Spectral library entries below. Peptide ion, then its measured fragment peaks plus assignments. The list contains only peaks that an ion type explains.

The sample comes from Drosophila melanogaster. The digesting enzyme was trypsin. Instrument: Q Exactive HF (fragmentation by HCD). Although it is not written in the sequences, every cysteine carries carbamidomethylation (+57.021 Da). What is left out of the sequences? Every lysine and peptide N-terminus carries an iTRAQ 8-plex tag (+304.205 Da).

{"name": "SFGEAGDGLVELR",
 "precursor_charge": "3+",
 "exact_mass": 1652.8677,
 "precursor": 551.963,
 "peak_list": [[102.05,0.94,"immonium E"],[112.09,0.19,"immonium R-NH3"],[158.09,0.23,"y1-NH3"],[175.12,1.00,"y1"],[230.08,0.17,"int. GDG"],[244.09,0.09,"int. AGD"],[271.18,0.29,"y2-NH3"],[288.20,0.96,"y2"],[305.21,0.24,"tag ion"],[392.24,0.66,"b1"],[417.24,0.38,"y3"],[511.32,0.09,"a2"],[516.31,0.83,"y4"],[521.29,0.09,"b2-H2O"],[539.31,0.27,"b2"],[596.33,0.55,"b3"],[686.42,0.61,"y6"],[697.37,0.28,"a4"],[725.37,0.73,"b4"],[801.44,0.09,"y7"],[858.47,0.34,"y8"],[929.49,0.08,"y9"]]}
Probability correct: 0.99

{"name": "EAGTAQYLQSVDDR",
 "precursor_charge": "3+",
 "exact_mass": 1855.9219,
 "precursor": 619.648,
 "peak_list": [[101.07,0.35,"immonium Q"],[102.05,0.09,"immonium E"],[112.09,0.07,"immonium R-NH3"],[136.07,1.00,"immonium Y"],[158.09,0.13,"y1-NH3"],[175.12,0.69,"y1"],[290.14,0.55,"y2"],[305.21,0.24,"tag ion"],[405.17,0.05,"y3"],[406.25,0.04,"a1"],[434.25,0.23,"b1"],[562.31,0.07,"b3"],[591.27,0.18,"y5"],[645.34,0.16,"b4-H2O"],[663.35,0.16,"b4"],[719.33,0.06,"y6"],[734.39,0.06,"b5"],[832.40,0.16,"y7"]]}
Probability correct: 0.99

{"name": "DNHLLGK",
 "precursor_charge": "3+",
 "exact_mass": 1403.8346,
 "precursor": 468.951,
 "peak_list": [[110.07,1.00,"immonium H"],[305.21,0.06,"tag ion"],[420.23,0.10,"b1"],[451.31,0.07,"y1"],[508.33,0.06,"y2"],[534.28,0.18,"b2"],[621.42,0.05,"y3"],[643.34,0.02,"a3"],[671.33,0.06,"b3"]]}
Probability correct: 0.99

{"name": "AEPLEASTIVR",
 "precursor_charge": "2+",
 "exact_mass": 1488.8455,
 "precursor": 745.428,
 "peak_list": [[102.06,0.11,"immonium E"],[158.09,0.07,"y1-NH3"],[175.12,0.84,"y1"],[257.16,0.06,"y2-NH3"],[305.21,0.37,"tag ion"],[340.19,0.12,"int. EPL"],[348.25,0.43,"a1"],[376.24,1.00,"b1"],[477.29,0.24,"a2"],[505.29,0.48,"b2"],[646.38,0.34,"y6"],[775.42,0.11,"y7"],[888.49,0.07,"y8"],[985.56,0.74,"y9"],[1114.60,0.21,"y10"]]}
Probability correct: 0.98

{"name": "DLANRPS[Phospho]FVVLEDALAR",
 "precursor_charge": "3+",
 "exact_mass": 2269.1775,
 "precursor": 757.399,
 "peak_list": [[102.06,0.05,"immonium E"],[112.09,0.27,"immonium R-NH3"],[158.09,0.26,"y1-NH3"],[175.12,0.86,"y1"],[186.09,0.06,"int. AN"],[213.16,0.06,"int. VL"],[229.13,0.24,"y2-NH3"],[245.08,0.06,"int. ED"],[246.16,0.05,"y2"],[342.21,0.07,"y3-NH3"],[420.24,0.73,"b1"],[430.28,1.00,"y4"],[520.79,0.09,"b7-H3PO4 2+"],[533.32,0.16,"b2"],[545.30,0.26,"y5"],[604.36,0.09,"b3"],[674.35,0.07,"y6"],[724.73,0.06,"p-H3PO4 3+"],[787.43,0.20,"y7"],[876.99,0.06,"y16-H3PO4 2+"],[886.50,0.18,"y8"],[1298.70,0.08,"y12-H3PO4"]]}
Probability correct: 0.99